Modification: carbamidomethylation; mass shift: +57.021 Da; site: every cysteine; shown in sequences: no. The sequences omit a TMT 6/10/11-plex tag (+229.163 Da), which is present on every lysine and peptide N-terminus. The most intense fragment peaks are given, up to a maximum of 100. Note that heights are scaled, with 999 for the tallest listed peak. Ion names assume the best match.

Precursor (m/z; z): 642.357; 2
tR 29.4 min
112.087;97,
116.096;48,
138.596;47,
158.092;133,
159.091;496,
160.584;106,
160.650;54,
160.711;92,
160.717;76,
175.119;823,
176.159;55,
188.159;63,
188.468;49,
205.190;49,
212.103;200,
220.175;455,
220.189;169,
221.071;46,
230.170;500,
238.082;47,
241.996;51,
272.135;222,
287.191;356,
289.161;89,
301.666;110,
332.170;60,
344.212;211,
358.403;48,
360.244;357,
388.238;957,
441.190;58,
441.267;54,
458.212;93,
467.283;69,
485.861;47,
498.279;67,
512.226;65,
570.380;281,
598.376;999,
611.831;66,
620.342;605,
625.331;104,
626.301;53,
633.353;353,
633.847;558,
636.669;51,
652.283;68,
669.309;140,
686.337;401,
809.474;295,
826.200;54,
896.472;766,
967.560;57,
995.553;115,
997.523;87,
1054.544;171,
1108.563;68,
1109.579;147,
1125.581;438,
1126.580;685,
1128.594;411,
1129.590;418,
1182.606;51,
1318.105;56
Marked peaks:
112.087	immonium R-NH3
158.092	y1-NH3
159.091	immonium W
175.119	y1
212.103	internal-PN
230.170	whole tag
272.135	y2-NH3
287.191	b1
289.161	y2
360.244	a2
388.238	b2
458.212	y3-NH3
467.283	b3-H2O
512.226	internal-PNWN
570.380	a4
598.376	b4
633.353	prec-H2O^2
633.847	prec-NH3^2
669.309	y5-NH3
686.337	y5
809.474	b6
896.472	y7
967.560	a7
995.553	b7
997.523	y8
1109.579	b8
Putative IDs:
1. GTPLPNWNR, 99%
Modified residues: only the fixed ones | Calculated monoisotopic mass: 1282.6985 Da | Explained intensity: 62% | Residues the ladder does not order: P3-L4, P5-N6

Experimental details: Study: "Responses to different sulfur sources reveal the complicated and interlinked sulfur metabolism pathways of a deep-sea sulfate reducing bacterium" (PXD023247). Organism(s): Oceanidesulfovibrio marinus. Experimental condition: run type: fraction series; strain: CS1; material: cells. The proteins were cleaved with trypsin. The instrument in this experiment was Q Exactive Plus; ions were fragmented by HCD.